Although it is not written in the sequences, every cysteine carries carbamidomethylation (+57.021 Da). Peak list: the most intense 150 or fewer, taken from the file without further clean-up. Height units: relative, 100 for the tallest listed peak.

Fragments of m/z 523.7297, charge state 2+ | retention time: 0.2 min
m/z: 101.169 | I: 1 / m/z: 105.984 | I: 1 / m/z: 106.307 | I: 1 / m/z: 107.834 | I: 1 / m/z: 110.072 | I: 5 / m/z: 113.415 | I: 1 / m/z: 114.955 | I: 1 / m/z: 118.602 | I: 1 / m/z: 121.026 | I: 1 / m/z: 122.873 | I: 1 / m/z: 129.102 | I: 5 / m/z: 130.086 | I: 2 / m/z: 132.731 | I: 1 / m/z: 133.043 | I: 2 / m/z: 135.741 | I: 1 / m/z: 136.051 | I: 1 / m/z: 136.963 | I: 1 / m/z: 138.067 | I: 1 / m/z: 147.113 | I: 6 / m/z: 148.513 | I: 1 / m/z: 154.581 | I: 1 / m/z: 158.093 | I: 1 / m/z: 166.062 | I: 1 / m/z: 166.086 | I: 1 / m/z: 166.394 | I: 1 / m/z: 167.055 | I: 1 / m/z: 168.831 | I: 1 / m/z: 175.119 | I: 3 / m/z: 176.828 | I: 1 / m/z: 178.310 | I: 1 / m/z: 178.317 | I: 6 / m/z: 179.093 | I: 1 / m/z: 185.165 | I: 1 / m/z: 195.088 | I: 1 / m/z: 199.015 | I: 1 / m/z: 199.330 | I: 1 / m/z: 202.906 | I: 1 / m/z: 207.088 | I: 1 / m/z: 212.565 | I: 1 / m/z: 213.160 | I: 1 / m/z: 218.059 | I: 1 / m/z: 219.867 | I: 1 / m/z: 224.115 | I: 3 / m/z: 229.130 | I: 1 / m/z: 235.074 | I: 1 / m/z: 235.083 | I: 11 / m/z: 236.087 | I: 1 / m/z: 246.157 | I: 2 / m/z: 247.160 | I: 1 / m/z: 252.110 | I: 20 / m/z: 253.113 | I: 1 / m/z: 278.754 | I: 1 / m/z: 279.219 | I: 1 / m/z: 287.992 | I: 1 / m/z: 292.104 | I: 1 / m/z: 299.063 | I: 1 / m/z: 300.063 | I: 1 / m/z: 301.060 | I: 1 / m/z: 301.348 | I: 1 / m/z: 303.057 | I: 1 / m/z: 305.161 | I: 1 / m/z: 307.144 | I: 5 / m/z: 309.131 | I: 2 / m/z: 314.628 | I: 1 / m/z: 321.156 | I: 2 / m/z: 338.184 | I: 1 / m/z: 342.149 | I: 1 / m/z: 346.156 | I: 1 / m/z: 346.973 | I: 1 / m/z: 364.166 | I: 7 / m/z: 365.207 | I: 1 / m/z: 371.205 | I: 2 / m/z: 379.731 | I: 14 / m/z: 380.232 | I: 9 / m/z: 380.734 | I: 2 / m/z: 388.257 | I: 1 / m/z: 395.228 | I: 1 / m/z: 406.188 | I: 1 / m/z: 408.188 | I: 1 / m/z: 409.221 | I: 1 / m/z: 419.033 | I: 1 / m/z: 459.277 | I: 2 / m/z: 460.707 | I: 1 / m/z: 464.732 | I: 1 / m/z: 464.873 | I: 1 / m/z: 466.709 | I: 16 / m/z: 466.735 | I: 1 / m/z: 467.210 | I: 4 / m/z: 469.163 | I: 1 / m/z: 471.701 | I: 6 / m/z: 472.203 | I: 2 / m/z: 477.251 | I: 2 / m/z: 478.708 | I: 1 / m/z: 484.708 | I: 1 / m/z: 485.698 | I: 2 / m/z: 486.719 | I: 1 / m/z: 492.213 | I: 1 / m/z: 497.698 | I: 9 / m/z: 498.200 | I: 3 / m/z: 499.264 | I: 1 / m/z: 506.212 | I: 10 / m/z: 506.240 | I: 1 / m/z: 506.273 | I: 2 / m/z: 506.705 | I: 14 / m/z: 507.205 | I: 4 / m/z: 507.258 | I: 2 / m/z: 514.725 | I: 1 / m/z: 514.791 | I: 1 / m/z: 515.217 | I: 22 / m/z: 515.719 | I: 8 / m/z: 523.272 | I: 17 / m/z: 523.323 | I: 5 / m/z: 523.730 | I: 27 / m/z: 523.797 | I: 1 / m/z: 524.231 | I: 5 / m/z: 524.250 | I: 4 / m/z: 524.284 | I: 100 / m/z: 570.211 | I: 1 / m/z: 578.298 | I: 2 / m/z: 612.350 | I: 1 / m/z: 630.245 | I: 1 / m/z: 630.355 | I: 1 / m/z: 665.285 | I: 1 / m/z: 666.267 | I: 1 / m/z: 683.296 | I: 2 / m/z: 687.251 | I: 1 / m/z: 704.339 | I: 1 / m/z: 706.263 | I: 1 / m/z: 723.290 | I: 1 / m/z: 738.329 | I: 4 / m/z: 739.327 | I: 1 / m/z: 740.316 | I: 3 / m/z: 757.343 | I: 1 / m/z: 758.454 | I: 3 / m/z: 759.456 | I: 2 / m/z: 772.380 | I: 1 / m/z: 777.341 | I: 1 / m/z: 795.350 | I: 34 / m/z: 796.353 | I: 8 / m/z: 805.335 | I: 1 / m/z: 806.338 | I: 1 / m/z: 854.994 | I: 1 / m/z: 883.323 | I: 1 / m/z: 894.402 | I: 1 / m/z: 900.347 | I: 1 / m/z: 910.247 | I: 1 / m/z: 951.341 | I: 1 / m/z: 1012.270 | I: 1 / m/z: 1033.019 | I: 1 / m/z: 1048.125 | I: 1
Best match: NHGCTLGCK
Estimated probability: 0.99
Modifications: only the fixed ones
Calculated mass: 1045.4433 Da
Backbone bonds with an ion: 8 of 8
Organism: Homo sapiens
Stretches of unproven order: none
Fragment matches: 110.07 (Imm-H); 129.10 (y1-H2O); 130.09 (y1-NH3); 133.04 (Imm-C(cam)); 147.11 (y1); 195.09 (HG internal); 218.06 (GC internal); 224.12 (a2); 235.08 (b4++); 252.11 (b2); 253.11 (b2 iso1); 292.10 (b3-NH3); 307.14 (y2); 309.13 (b3); 342.15 (b6++); 346.16 (y3-H2O); 364.17 (y3); 466.71 (y8++); 467.21 (y8++ iso1); 469.16 (b4); 477.25 (y4); 514.73 (p-H2O++); 515.22 (p-NH3++); 515.72 (p-NH3++ iso1); 523.73 (p++); 524.23 (p++ iso1); 570.21 (b5); 578.30 (y5); 665.29 (b6-H2O); 666.27 (b6-NH3); 683.30 (b6); 723.29 (b7-NH3); 738.33 (y6); 739.33 (y6 iso1); 740.32 (b7); 777.34 (y7-H2O); 795.35 (y7); 796.35 (y7 iso1); 883.32 (b8-NH3); 900.35 (b8)

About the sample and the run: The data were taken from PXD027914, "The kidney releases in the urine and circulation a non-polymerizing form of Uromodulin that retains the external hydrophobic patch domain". Species of origin: Homo sapiens. The study asks whether a non-polymerizing form of uromodulin that keeps the external hydrophobic patch (THP+EHP) exists in urine and serum. Uromodulin was immunoprecipitated from human urine (after removing polymerizing THP) or from serum and digested with trypsin or chymotrypsin to map its C terminus by LC-MS/MS with different fragmentation modes. The sample: method: Orbitrap Fusion Lumos, trypsin digest, EThcD. Proteolytic enzyme: trypsin. Which fragmentation method? HCD.